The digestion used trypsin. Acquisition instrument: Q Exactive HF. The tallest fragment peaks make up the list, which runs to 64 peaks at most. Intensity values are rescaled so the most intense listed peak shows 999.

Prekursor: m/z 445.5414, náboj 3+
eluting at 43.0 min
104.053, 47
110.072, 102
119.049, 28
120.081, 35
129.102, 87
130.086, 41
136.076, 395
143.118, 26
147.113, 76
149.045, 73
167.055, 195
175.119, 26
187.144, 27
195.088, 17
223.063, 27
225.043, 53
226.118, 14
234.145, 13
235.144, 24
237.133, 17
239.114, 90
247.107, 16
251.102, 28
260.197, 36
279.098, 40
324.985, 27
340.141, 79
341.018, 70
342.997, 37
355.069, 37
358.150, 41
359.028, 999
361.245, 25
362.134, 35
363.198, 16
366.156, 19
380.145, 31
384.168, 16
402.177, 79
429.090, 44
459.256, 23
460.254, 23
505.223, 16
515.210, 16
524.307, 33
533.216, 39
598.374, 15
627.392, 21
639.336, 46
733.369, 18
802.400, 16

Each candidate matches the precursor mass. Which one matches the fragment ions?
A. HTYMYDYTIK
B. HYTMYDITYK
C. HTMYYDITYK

Candidate A. Matches (b and y ions) = 9 for A, 6 for B and 6 for C.

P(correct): 99%
Interpreted peaks:
| m/z | ion |
|---|---|
| 104.05 | imm(M) |
| 110.07 | imm(H) |
| 129.10 | y1-H2O |
| 130.09 | y1-NH3 |
| 136.08 | imm(Y) |
| 147.11 | y1 |
| 239.11 | b2 |
| 260.20 | y2 |
| 361.25 | y3 |
| 362.13 | internal-DYT-H2O |
| 380.15 | internal-DYT |
| 384.17 | b3-H2O |
| 402.18 | b3 |
| 505.22 | a4 |
| 515.21 | b4-H2O |
| 524.31 | y4 |
| 533.22 | b4 |
| 639.34 | y5 |
| 802.40 | y6 |